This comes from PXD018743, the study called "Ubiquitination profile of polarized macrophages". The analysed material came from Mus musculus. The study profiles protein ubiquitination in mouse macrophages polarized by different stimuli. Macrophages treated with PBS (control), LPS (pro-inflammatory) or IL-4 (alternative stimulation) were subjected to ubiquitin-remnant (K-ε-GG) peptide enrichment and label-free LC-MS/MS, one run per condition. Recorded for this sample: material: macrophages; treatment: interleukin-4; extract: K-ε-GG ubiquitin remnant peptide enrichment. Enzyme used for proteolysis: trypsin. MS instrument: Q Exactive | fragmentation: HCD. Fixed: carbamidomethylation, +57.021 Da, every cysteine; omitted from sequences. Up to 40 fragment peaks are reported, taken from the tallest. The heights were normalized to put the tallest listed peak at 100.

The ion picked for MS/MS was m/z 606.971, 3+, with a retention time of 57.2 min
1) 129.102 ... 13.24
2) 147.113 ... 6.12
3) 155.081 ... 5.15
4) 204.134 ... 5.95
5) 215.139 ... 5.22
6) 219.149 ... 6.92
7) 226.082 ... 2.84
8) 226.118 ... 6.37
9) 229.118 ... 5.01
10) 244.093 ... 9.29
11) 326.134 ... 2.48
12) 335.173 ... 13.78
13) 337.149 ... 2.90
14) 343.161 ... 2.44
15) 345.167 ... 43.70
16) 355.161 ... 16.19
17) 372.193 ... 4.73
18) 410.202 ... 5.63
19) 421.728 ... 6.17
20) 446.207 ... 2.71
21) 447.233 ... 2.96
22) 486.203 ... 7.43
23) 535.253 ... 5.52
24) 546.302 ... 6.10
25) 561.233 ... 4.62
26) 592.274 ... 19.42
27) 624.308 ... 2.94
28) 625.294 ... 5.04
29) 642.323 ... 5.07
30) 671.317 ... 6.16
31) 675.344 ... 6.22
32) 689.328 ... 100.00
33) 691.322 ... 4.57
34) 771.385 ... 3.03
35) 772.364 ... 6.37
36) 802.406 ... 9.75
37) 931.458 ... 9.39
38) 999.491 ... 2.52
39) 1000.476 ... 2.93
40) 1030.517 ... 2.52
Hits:
* QDVGK[GG]FVELPGAEMGK | very strong, 99%
Chemical formula: C79H127N21O26S
Calculated monoisotopic mass: 1817.8982 Da
Share of listed intensity explained: 87%
Cleavages seen: 12 of 15
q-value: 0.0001
From protein: Bifunctional glutamate/proline--tRNA ligase (Eprs1, Q8CGC7)
Protein positions: 182-197
Organism: Mus musculus
Stretches of unproven order: Q1-D2, G4-K5, A12-E13
Fragment annotation:
689.328,y7
345.167,y7 2+
592.274,y6
355.161,int(PGAE)
335.173,y3
129.102,y1-H2O
802.406,y8
931.458,y9
244.093,b2
486.203,int(PGAEM)
226.118,int(PGA)
772.364,b6-NH3
671.317,y7-H2O
147.113,y1
546.302,int(VGK[GG]F)
204.134,y2
535.253,y5
155.081,int(PG)
642.323,b5
625.294,b5-NH3
229.118,int(VE)
447.233,int(GK[GG]F)
624.308,b5-H2O
1000.476,b8-NH3
226.082,b2-H2O
446.207,y4-H2O
999.491,b8-H2O
1030.517,y10
326.134,b3-NH3
343.161,b3